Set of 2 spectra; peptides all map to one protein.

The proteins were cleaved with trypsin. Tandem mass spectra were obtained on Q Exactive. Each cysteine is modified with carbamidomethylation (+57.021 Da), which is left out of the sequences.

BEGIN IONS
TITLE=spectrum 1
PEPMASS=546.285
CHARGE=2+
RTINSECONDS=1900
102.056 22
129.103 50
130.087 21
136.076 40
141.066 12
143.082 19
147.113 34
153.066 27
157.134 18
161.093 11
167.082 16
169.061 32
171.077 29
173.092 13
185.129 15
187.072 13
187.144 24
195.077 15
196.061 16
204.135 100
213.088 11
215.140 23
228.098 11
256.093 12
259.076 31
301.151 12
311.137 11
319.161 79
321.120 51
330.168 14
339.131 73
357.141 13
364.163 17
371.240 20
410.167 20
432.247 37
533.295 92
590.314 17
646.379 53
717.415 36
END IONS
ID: EGSTAITLDGK (0.99)
Assigned peaks: y2 (204.135), y5 (533.295), y3 (319.161), y6 (646.379), y1-H2O (129.103), y4 (432.247), y7 (717.415), y1 (147.113), b2-H2O (169.061), internal IT-CO (187.144), internal IT (215.140), a1 (102.056), y1-NH3 (130.087), internal AI-CO (157.134), internal AI (185.129), internal TLD (330.168), b2 (187.072), b4-H2O (357.141), internal TA (173.092), b3-H2O (256.093), y3-H2O (301.151)

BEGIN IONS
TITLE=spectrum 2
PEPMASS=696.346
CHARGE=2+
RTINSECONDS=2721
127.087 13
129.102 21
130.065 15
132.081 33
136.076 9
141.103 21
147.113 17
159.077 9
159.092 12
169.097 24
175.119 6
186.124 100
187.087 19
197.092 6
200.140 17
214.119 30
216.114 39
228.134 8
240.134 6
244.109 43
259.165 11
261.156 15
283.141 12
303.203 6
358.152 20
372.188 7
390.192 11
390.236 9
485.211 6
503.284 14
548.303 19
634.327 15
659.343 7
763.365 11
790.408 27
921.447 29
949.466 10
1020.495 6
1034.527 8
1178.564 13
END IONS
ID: NVSAASVEMLEGGK (0.99)
Assigned peaks: a2 (186.124), b2 (214.119), y1-H2O (129.102), y1 (147.113), y6 (634.327), y3 (261.156), y5 (503.284), y12 (1178.564), b3-H2O (283.141), y7 (763.365), y9 (949.466), b4 (372.188), b2-NH3 (197.092), y10 (1020.495)

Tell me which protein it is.
Methyl-accepting chemotaxis protein (HMPREF9195_01046, A0AA87TF93, Treponema medium).

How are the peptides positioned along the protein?
EGSTAITLDGK (258-268), NVSAASVEMLEGGK (636-649).

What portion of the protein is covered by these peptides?
The covered part amounts to 25 of 710 residues (4%).